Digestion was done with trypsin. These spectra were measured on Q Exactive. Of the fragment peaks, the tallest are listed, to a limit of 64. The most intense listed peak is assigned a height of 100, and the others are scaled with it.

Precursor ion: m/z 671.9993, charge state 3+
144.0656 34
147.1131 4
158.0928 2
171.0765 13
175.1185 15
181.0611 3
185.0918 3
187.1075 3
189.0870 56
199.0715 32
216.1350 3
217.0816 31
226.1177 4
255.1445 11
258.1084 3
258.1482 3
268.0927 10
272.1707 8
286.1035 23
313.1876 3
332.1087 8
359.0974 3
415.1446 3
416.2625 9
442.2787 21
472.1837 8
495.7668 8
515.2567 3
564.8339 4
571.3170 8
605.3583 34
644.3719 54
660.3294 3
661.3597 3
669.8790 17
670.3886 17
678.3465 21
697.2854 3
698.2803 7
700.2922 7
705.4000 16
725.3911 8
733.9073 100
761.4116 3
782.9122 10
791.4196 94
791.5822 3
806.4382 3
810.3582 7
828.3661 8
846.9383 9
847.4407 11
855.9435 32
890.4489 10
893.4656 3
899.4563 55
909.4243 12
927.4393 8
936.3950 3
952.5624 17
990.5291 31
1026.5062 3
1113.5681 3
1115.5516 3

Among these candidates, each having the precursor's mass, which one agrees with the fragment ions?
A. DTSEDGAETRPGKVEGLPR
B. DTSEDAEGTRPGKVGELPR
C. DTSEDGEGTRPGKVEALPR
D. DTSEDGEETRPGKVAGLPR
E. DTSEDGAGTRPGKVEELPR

Answer: A

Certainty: 0.99
Explained peaks:
- 158.0928: y1-NH3+
- 175.1185: y1+
- 189.0870: a2+
- 199.0715: b2-H2O+
- 217.0816: b2+
- 255.1445: y2-NH3+
- 258.1084: GAE internal
- 272.1707: y2+
- 286.1035: b3-H2O+
- 332.1087: SED internal
- 415.1446: b4-H2O+
- 442.2787: y4+
- 571.3170: y5+
- 605.3583: y11++
- 661.3597: y12-NH3++
- 669.8790: y12++
- 670.3886: y6+
- 705.4000: y13++
- 725.3911: y14-NH3++
- 733.9073: y14++
- 782.9122: y15-NH3++
- 791.4196: y15++
- 846.9383: y16-H2O++
- 847.4407: y16-NH3++
- 855.9435: y16++
- 890.4489: y17-H2O++
- 899.4563: y17++
- 952.5624: y9+
Probable second peptide in the scan: MATHTQGTVVPSKPFSAEK, 3+, precursor 672.68. Ions: y1+ 147.1131, y6+ 678.3465, y7+ 806.4382, b8+ 828.3661, b9+ 927.4393, y9+ 990.5291, b10+ 1026.5062